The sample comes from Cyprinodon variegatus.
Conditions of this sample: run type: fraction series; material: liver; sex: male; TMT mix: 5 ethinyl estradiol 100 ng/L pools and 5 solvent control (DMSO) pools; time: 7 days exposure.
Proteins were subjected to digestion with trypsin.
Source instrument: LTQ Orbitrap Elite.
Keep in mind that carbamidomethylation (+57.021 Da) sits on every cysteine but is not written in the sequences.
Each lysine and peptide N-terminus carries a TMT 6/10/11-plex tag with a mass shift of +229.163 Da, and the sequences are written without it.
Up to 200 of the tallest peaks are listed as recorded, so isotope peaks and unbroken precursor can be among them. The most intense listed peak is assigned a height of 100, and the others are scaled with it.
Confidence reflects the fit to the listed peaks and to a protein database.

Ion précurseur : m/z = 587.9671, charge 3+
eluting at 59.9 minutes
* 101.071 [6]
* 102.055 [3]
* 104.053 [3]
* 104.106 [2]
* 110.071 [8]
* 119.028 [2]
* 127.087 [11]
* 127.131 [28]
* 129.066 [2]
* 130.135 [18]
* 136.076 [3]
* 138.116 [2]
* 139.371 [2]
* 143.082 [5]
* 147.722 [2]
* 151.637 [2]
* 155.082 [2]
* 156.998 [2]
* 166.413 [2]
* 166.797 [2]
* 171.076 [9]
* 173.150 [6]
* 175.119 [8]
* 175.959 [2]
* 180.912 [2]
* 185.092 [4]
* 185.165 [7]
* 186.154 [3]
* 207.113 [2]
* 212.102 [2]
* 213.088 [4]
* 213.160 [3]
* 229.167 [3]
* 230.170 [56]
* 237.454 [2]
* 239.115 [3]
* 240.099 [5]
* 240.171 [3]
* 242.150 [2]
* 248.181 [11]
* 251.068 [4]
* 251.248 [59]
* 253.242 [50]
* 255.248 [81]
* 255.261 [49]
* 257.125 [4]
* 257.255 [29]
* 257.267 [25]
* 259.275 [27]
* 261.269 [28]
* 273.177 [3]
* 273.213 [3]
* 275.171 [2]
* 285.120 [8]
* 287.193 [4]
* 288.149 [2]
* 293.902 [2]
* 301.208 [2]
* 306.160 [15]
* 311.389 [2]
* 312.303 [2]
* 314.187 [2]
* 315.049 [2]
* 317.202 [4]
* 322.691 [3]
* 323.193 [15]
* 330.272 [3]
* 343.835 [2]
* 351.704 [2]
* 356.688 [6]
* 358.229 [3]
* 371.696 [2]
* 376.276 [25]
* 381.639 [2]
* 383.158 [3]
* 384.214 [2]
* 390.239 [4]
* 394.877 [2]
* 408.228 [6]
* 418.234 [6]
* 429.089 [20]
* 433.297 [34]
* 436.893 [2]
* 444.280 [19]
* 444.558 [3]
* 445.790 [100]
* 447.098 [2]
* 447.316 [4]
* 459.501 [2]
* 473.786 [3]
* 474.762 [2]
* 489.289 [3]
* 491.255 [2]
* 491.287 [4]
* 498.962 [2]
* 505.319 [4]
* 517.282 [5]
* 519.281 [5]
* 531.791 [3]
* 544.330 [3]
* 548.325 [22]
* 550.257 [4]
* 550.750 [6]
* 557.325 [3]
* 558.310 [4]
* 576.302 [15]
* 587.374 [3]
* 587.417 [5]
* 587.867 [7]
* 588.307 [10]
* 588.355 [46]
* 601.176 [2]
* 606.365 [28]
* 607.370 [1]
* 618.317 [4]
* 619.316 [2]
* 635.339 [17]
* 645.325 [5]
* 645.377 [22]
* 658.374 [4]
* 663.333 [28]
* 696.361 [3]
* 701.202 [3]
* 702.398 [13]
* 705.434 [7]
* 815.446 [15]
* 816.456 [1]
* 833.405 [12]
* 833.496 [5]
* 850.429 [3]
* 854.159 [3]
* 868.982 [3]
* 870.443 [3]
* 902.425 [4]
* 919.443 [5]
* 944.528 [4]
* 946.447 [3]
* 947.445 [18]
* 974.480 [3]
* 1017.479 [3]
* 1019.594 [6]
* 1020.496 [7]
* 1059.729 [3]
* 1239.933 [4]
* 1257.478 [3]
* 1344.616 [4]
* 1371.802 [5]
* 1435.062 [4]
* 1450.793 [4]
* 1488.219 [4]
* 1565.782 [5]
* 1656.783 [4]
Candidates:
  GMTGSP[+15.9949]GNP[+15.9949]GPDGK (prob. 75%)
  something unlisted (prob. 25%)
Peak labels: whole tag 230.17 | y2+ 433.30 | reporter 127.13 | b5+ 663.33 | y1+ 376.28 | y4+ 645.38 | y3+ 548.33 | reporter 130.14 | b8+ 947.45 | a5+ 635.34 | b4+ 576.30 | y6+ 815.45 | y4++ 323.19 | y5+ 702.40 | b7+ 833.41 | P[+15.9949]GN internal 285.12 | y6++ 408.23 | b2+ 418.23 | b5-H2O+ 645.33 | b3+ 519.28 | a3+ 491.29 | b1+ 287.19 | a2+ 390.24 | imm. M 104.05 | P[+15.9949]GPD internal 383.16 | y4-H2O++ 314.19 | y5++ 351.70 | y6+ iso1 816.46